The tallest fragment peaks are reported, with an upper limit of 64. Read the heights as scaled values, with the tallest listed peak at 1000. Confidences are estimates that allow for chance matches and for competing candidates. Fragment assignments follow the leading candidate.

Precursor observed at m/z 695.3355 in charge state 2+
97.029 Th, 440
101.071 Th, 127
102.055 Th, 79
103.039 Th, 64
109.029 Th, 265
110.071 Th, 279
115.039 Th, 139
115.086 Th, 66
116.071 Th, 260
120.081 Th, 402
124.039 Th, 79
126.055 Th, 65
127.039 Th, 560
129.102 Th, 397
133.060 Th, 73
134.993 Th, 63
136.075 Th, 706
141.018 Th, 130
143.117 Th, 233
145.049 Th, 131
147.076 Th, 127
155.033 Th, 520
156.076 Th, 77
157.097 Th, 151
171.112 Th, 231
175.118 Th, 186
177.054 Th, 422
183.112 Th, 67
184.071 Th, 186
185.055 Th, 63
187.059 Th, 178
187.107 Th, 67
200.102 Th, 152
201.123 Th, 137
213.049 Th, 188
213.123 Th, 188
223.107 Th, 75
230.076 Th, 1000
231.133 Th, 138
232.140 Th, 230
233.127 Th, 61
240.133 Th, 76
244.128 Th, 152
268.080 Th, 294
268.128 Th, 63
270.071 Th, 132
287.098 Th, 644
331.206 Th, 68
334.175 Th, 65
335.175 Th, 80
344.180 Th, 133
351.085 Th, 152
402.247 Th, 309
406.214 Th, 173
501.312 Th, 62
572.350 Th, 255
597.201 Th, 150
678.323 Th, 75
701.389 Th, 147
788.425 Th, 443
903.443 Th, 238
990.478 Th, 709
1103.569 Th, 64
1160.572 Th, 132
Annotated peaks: 175.118: y1, 232.140: y2, 331.206: y3, 402.247: y4, 501.312: y5, 572.350: y6, 701.389: y7, 788.425: y8, 903.443: y9, 990.478: y10, 1103.569: y11, 1160.572: y12, 230.076: b2, 287.098: b3, 213.049: b2-NH3, 270.071: b3-NH3, 102.055: immonium E
Leading candidate: NDGLSDSEAVAVGR
Probability: 99%
Could also be: none
Chemical formula: C55H92N18O24
Explained intensity: 36%
Bond coverage: 12 of 13
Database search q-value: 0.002
Stretches of unproven order: N1-D2

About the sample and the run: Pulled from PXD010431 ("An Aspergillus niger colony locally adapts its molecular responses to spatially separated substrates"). Sample: Aspergillus niger. Experimental condition: extract: tryptic peptides. The protein sample was treated with trypsin for digestion. Note that the instrument was Q Exactive.